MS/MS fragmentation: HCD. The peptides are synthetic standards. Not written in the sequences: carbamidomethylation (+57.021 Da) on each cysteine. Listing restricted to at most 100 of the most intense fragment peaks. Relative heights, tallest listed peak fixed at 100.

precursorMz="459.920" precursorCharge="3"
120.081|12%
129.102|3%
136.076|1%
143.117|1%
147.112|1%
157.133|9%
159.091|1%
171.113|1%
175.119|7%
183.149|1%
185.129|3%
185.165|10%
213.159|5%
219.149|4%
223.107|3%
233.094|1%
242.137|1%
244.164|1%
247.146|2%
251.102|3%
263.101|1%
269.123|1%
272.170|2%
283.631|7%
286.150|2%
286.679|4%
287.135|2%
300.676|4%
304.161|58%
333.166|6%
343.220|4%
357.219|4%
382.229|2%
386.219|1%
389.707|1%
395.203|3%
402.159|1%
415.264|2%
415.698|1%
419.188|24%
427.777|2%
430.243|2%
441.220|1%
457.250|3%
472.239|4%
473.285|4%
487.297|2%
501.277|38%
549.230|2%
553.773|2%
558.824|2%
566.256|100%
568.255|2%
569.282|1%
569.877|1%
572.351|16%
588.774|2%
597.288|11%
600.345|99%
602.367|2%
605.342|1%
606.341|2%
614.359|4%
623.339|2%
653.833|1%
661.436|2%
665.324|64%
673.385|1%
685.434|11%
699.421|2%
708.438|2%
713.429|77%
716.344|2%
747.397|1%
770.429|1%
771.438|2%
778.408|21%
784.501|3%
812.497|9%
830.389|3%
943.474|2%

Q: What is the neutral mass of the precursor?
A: 1376.738 Da; that is (m/z − 1.00728) times 3.

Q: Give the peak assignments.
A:
  175.119 y1 +R
  304.161 y2 +E
  419.188 y3 +D
  566.256 y4 +F
  283.631 y4++
  665.324 y5 +V
  333.166 y5++
  778.408 y6 +L
  389.707 y6++
  430.243 b4
  501.277 b5 +A
  600.345 b6 +V
  300.676 b6++
  713.429 b7 +L
  357.219 b7++
  812.497 b8 +V
  286.150 y2-H2O
  287.135 y2-NH3
  402.159 y3-NH3
  549.230 y4-NH3
  242.137 b5-H2O++
  473.285 a5
  572.351 a6
  685.434 a7
  784.501 a8
  143.117 internal-AV-CO
  171.113 internal-AV
  185.165 internal-VL-CO
  213.159 internal-VL
  219.149 internal-VF-CO
  247.146 internal-VF
  263.101 internal-FD
  120.081 immonium F

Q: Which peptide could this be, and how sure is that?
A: ARTTAVLVFDER, probability 99%

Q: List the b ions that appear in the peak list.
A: b4, b5, b6, b7 and b8.

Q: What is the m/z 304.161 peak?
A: You are looking at y2 at m/z 304.161, which corresponds to the last 2 residues (ER), charge 1+.